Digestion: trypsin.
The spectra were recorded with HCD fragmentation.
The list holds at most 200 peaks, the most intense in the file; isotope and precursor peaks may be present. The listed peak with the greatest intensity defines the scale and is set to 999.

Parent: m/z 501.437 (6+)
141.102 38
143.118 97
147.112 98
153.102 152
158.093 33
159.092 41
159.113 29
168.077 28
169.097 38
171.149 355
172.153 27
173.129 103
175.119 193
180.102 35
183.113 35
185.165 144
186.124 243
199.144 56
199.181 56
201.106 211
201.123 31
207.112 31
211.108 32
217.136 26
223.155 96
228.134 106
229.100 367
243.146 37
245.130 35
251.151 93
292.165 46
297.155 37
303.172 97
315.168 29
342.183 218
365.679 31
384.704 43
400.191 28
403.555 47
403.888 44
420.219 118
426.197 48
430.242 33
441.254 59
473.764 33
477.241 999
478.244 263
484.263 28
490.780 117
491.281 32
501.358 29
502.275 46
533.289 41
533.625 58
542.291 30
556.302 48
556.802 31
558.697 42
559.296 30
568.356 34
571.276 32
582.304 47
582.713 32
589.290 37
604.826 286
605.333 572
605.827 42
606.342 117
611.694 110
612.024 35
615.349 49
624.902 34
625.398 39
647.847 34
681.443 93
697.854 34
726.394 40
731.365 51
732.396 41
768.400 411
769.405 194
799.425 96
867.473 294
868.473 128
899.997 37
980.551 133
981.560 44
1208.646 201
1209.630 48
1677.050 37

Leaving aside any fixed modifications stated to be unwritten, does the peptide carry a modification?
Yes, namely oxidation on M11.

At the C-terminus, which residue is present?
R = arginine.

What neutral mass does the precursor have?
3002.578 Da = 6 × (m/z − 1.00728).

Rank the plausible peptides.
VVQGKEPAHLM(ox)SLFGGKPMIVYKGGTSR (prob. 0.99)

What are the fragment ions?
477.24 y5
605.33 y6
768.40 y7
229.10 internal PM
171.15 a2
867.47 y8
604.83 y11++
478.24 y5 13C
186.12 internal GK
342.18 internal PMI
201.11 internal PM-CO
1208.65 y11
769.41 y7 13C
175.12 y1
980.55 y9
868.47 y8 13C
420.22 y4
606.34 y6 13C
490.78 y9++
228.13 internal VQ
173.13 internal SL-CO
303.17 y6++
799.43 y15++
223.16 internal HL-CO
251.15 internal HL
441.25 internal PMIV
533.63 y15+++ 13C
199.14 b2
556.30 y10++
403.56 y11+++
292.17 internal YK
981.56 y9 13C
403.89 y11+++ 13C
384.70 y7++
533.29 y15+++
169.10 internal PA
141.10 internal PA-CO
243.15 internal GGK
297.16 internal GKE-H2O
245.13 internal MI
183.11 internal SL-H2O
473.76 b9++
158.09 y1-NH3
491.28 y9++ 13C
201.12 internal SL
556.80 y10++ 13C
315.17 internal GKE
484.26 y14+++
172.15 a2 13C
217.14 internal MI-CO